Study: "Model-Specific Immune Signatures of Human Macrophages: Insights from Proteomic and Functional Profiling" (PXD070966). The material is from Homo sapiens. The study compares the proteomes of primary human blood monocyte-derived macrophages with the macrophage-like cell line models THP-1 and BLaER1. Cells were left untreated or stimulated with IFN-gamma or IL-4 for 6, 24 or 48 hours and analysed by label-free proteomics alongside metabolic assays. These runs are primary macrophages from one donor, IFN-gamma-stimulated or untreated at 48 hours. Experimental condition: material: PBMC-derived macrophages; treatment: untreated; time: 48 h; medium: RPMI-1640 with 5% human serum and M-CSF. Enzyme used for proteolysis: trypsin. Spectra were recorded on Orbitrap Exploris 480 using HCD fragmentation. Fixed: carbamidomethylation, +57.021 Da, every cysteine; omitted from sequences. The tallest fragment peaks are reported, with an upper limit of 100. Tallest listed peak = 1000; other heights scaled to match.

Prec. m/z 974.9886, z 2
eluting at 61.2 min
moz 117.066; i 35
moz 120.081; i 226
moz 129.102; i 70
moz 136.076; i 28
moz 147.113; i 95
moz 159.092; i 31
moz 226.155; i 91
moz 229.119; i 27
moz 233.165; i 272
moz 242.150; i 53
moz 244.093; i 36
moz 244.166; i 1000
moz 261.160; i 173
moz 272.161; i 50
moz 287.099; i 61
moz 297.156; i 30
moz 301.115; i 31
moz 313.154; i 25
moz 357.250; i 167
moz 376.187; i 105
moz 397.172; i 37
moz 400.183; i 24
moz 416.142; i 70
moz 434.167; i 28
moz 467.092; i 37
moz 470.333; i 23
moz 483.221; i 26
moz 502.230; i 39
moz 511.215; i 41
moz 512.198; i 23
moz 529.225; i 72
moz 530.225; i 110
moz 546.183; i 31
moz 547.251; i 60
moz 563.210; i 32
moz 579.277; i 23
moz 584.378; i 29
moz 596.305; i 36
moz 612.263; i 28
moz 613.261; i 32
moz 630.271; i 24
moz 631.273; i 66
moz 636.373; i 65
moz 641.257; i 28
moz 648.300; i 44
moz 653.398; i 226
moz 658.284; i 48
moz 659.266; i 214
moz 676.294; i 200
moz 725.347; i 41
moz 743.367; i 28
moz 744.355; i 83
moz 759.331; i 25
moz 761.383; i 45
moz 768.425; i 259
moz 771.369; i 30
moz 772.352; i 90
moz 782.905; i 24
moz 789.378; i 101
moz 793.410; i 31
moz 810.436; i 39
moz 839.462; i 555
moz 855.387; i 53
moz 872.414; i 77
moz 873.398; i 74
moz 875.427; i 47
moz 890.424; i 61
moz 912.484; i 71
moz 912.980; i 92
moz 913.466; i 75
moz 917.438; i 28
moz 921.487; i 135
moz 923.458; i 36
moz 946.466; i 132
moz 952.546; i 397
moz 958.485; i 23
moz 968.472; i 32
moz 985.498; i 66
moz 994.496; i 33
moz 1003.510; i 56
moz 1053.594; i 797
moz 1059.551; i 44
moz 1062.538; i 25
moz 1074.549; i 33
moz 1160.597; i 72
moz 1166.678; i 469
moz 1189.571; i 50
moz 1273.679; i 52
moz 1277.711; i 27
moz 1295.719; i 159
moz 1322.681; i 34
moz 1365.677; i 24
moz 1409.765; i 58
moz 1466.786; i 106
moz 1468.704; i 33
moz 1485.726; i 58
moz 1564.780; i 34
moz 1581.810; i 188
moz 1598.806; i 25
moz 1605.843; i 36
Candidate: no confident match
Observed mass: 1947.963 Da